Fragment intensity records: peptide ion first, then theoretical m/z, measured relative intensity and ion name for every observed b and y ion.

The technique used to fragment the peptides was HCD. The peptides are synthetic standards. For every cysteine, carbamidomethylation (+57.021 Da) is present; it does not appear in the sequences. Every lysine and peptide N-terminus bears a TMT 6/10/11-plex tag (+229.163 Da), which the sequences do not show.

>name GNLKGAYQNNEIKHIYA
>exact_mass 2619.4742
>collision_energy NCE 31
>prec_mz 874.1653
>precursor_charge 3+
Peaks
> 287.192|9 b1
> 436.292|19 b4^2+
> 500.321|41 b6^2+
> 503.261|25 y4
> 514.319|16 b3
> 581.853|41 b7^2+
> 645.882|37 b8^2+
> 702.904|31 b9^2+
> 759.925|28 b10^2+
> 824.446|100 b11^2+
> 860.519|53 y5
> 880.988|31 b12^2+
> 973.603|19 y6
> 1059.617|37 b13^2+

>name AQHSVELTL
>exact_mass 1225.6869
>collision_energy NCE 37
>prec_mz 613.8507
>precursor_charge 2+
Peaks
> 132.102|2 y1
> 233.150|13 y2
> 301.207|3 b1
> 327.182|83 b4^2+
> 376.716|26 b5^2+
> 429.266|17 b2
> 441.238|100 b6^2+
> 497.780|9 b7^2+
> 548.303|2 b8^2+
> 566.325|13 b3
> 653.357|13 b4
> 752.425|5 b5
> 881.468|10 b6
> 994.552|2 b7

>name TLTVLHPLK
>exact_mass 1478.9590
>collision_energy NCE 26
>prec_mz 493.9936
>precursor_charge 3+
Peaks
> 293.710|40 y3^2+
> 362.239|15 y4^2+
> 376.276|12 y1
> 418.781|1 y5^2+
> 447.784|51 b6^2+
> 489.360|10 y2
> 496.311|2 b7^2+
> 545.350|4 b3
> 552.853|2 b8^2+
> 586.413|100 y3
> 644.418|22 b4
> 723.471|3 y4
> 757.502|63 b5
> 894.561|9 b6

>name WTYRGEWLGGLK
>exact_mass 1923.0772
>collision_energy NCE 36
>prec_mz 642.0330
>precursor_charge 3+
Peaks
> 376.276|39 y1
> 416.250|12 b1
> 418.734|13 b4^2+
> 447.245|2 b5^2+
> 489.360|9 y2
> 511.766|36 b6^2+
> 517.297|8 b2
> 546.381|20 y3
> 603.403|100 y4
> 604.806|15 b7^2+
> 622.869|2 y9^2+
> 661.348|10 b8^2+
> 680.361|9 b3
> 689.859|6 b9^2+
> 704.401|7 y10^2+
> 716.487|27 y5
> 718.370|11 b10^2+
> 754.925|21 y11^2+
> 774.912|9 b11^2+
> 836.462|2 b4
> 902.566|20 y6
> 1022.526|7 b6
> 1031.609|2 y7
> 1088.630|13 y8
> 1208.605|4 b7
> 1321.689|3 b8
> 1378.711|2 b9
> 1435.732|3 b10
> 1548.816|2 b11

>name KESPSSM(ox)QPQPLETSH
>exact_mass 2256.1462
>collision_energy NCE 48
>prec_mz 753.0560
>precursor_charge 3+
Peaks
> 156.077|100 y1
> 243.109|27 y2
> 294.218|6 b1^2+
> 344.156|8 y3
> 358.739|20 b2^2+
> 402.255|23 b3^2+
> 450.781|2 b4^2+
> 473.199|4 y4
> 494.297|27 b5^2+
> 537.813|35 b6^2+
> 587.428|14 b1
> 611.331|7 b7^2+
> 675.360|3 b8^2+
> 683.336|5 y6
> 716.471|11 b2
> 803.503|8 b3
> 987.588|4 b5
> 1074.620|6 b6

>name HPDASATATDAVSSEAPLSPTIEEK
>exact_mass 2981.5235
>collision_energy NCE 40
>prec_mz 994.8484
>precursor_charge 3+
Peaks
> 290.158|15 b3^2+
> 325.677|23 b4^2+
> 367.229|100 b1
> 369.193|32 b5^2+
> 376.276|82 y1
> 404.711|19 b6^2+
> 455.235|29 b7^2+
> 490.754|21 b8^2+
> 505.318|50 y2
> 541.277|7 b9^2+
> 579.309|37 b3
> 598.791|46 b10^2+
> 634.361|46 y3
> 650.346|28 b4
> 737.378|31 b5
> 747.445|22 y4
> 808.415|41 b6
> 848.493|8 y5
> 909.463|20 b7
> 945.545|53 y6
> 980.500|22 b8
> 1032.578|24 y7
> 1145.661|8 y8
> 1196.574|24 b10
> 1242.714|32 y9
> 1267.612|20 b11

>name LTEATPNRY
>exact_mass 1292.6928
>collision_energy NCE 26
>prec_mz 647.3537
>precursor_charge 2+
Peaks
> 182.081|3 y1
> 338.182|5 y2
> 343.254|53 b1
> 444.302|19 b2
> 452.225|3 y3
> 549.278|20 y4
> 556.817|100 b8^2+
> 573.345|54 b3
> 644.382|37 b4
> 650.326|12 y5
> 721.363|53 y6
> 745.429|97 b5
> 850.405|15 y7
> 951.453|64 y8
> 956.525|11 b7

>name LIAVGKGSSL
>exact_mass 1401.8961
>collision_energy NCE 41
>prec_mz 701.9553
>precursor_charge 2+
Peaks
> 132.102|3 y1
> 343.254|100 b1
> 456.338|55 b2
> 520.865|22 b6^2+
> 527.375|54 b3
> 549.376|12 b7^2+
> 592.892|20 b8^2+
> 626.444|34 b4
> 636.408|15 b9^2+
> 683.465|7 b5
> 720.445|9 y5
> 777.467|54 y6
> 876.535|30 y7
> 947.572|56 y8
> 1060.656|42 y9